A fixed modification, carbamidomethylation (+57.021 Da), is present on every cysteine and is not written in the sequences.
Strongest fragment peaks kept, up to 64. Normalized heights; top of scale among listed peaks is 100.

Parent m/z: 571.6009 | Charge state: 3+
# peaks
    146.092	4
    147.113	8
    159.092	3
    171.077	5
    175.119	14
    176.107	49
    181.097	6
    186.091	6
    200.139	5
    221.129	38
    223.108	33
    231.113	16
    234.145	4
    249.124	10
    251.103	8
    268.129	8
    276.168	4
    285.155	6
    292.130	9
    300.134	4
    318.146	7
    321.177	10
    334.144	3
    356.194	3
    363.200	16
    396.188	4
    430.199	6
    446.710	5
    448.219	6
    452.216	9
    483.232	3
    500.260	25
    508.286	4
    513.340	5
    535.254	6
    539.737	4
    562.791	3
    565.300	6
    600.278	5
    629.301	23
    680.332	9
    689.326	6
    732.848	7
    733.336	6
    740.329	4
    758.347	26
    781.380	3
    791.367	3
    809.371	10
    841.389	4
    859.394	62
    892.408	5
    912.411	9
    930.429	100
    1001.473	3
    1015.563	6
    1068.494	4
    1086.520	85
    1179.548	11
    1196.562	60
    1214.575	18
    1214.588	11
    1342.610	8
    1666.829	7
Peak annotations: 175.119 = y1 | 221.129 = a2 | 223.108 = SY-CO internal | 231.113 = b2-H2O | 249.124 = b2 | 251.103 = SY internal | 276.168 = y2 | 285.155 = QK(+27.99) internal | 292.130 = YQ internal | 318.146 = b3-H2O | 356.194 = QK(+27.99)A internal | 363.200 = y3 | 430.199 = y7^2 | 448.219 = YQK(+27.99) internal | 483.232 = y4-NH3 | 500.260 = y4 | 535.254 = y9-NH3^2 | 629.301 = y5 | 689.326 = y11^2 | 732.848 = y12^2 | 740.329 = y6-H2O | 758.347 = y6 | 841.389 = y7-H2O | 859.394 = y7 | 912.411 = y8-H2O | 930.429 = y8 | 1086.520 = y9 | 1196.562 = y10-H2O | 1214.575 = y10
Peptide: FTSYQK(+27.99)ATEEHSTR (90%)
Molecular formula: C73H109N21O27
Precursor error: +0.4 ppm
Backbone bonds with an ion: 12 of 13
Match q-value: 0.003
Measured neutral mass: 1711.781 Da
Stretches of unproven order: F1-T2

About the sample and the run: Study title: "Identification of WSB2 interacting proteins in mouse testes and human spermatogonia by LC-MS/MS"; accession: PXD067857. The study's record names Homo sapiens and Mus musculus. Sample conditions: material: testis lysate; treatment: control IgG pull-down. Proteins were proteolysed with trypsin. Mass spectrometer used: Orbitrap Fusion Lumos. Charge deconvolution was applied to those fragments whose charge was readable.